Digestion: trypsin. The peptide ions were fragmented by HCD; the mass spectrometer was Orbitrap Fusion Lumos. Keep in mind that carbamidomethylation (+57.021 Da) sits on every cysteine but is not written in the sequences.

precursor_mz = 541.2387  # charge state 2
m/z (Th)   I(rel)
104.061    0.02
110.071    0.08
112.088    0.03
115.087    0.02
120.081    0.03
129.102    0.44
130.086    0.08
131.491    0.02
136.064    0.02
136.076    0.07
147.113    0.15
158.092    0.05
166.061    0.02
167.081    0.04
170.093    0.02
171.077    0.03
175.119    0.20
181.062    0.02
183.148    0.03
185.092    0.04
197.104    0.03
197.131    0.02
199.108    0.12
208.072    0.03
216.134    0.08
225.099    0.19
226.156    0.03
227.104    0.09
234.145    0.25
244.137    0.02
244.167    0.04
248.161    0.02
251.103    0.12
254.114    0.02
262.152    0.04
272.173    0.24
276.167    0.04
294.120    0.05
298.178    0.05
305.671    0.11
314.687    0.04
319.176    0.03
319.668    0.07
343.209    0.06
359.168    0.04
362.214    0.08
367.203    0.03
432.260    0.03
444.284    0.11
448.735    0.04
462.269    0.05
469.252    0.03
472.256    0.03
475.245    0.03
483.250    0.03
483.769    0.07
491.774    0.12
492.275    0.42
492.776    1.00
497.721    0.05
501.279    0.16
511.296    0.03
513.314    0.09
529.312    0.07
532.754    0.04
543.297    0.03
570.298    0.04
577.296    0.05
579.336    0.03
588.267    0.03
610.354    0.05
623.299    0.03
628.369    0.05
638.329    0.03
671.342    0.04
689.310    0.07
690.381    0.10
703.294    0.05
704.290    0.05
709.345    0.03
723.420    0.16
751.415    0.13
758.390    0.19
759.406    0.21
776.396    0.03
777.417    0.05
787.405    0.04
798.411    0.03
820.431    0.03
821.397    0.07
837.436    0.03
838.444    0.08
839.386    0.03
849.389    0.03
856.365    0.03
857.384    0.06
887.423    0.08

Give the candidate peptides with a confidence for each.
SHS(+79.97)LDSLSR
How sure: 0.99

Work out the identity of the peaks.
110.07 = imm H, 112.09 = imm R-NH3, 158.09 = y1-NH3, 175.12 = y1, 197.10 = a2, 225.10 = b2, 262.15 = y2, 294.12 = b3-H3PO4, 448.74 = y8-H3PO4++, 462.27 = y4, 497.72 = y8++, 577.30 = y5, 690.38 = y6, 759.41 = y7-H3PO4, 857.38 = y7

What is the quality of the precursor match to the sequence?
Computed m/z 541.2373, giving +2.5 ppm error.

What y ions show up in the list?
y1, y2, y4, y5, y6, y7 and y8.